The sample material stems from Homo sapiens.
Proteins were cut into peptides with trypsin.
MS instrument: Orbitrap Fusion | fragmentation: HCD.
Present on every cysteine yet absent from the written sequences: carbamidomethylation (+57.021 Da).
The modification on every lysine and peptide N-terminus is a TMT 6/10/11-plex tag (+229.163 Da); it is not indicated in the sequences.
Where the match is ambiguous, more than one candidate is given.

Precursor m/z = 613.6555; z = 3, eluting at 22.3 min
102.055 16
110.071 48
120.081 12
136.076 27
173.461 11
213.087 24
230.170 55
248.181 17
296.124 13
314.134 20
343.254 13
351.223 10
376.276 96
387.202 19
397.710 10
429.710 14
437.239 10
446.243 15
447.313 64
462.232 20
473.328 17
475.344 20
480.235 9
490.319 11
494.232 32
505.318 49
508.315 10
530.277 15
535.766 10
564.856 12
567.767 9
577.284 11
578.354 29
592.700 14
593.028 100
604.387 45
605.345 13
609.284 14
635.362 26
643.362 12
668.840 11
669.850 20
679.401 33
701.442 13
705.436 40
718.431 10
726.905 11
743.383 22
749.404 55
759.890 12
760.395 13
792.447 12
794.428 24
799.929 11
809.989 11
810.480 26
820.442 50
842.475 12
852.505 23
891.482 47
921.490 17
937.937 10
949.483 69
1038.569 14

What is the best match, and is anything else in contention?
* WM[+15.9949]THGEFTVEK (0.99)

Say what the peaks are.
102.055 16 imm(E)
110.071 48 imm(H)
120.081 12 imm(F)
136.076 27 ?
173.461 11 ?
213.087 24 ?
230.170 55 whole tag
248.181 17 ?
296.124 13 ?
314.134 20 ?
343.254 13 ?
351.223 10 ?
376.276 96 y1
387.202 19 ?
397.710 10 ?
429.710 14 b5++
437.239 10 ?
446.243 15 ?
447.313 64 ?
462.232 20 ?
473.328 17 ?
475.344 20 ?
480.235 9 ?
490.319 11 ?
494.232 32 b6++
505.318 49 y2
508.315 10 ?
530.277 15 ?
535.766 10 ?
564.856 12 ?
567.767 9 b7++
577.284 11 ?
578.354 29 ?
592.700 14 ?
593.028 100 ?
604.387 45 y3
605.345 13 ?
609.284 14 b8-H2O++
635.362 26 ?
643.362 12 ?
668.840 11 ?
669.850 20 ?
679.401 33 ?
701.442 13 ?
705.436 40 y4
718.431 10 ?
726.905 11 ?
743.383 22 ?
749.404 55 ?
759.890 12 ?
760.395 13 ?
792.447 12 ?
794.428 24 ?
799.929 11 ?
809.989 11 ?
810.480 26 ?
820.442 50 ?
842.475 12 ?
852.505 23 y5
891.482 47 ?
921.490 17 ?
937.937 10 ?
949.483 69 ?
1038.569 14 y7

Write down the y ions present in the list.
y1, y2, y3, y4, y5 and y7.

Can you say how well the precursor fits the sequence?
Against the calculated m/z of 613.6552, the error is +0.4 ppm.

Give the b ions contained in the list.
b5, b6 and b7.